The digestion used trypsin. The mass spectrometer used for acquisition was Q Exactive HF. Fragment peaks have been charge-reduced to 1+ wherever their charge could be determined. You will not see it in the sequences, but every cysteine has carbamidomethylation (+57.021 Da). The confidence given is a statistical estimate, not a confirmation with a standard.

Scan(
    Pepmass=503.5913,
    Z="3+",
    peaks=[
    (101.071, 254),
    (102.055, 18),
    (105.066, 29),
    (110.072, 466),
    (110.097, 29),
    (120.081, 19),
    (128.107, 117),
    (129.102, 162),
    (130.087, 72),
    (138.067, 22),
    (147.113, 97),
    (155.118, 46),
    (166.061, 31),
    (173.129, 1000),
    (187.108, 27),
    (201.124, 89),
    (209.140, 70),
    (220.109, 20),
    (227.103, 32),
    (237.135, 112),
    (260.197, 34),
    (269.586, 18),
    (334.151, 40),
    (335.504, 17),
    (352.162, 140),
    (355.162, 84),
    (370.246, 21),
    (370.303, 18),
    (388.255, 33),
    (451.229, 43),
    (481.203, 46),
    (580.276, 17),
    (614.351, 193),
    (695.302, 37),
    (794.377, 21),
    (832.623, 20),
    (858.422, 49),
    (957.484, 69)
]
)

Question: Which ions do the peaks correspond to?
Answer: 101.071 = imm Q | 102.055 = imm E | 110.072 = imm H | 129.102 = y1-H2O | 130.087 = y1-NH3 | 147.113 = y1 | 173.129 = a2 | 201.124 = b2 | 209.140 = int(VH-CO) | 227.103 = int(PE) | 237.135 = int(VH) | 260.197 = y2 | 352.162 = int(DVH) | 355.162 = int(PEQ) | 370.246 = y3-H2O | 388.255 = y3 | 451.229 = int(VDVH) | 481.203 = int(HVED) | 614.351 = y5 | 858.422 = y7 | 957.484 = y8

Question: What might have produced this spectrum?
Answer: TVDVHVEDPEQLK (0.99)

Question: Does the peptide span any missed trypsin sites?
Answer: No.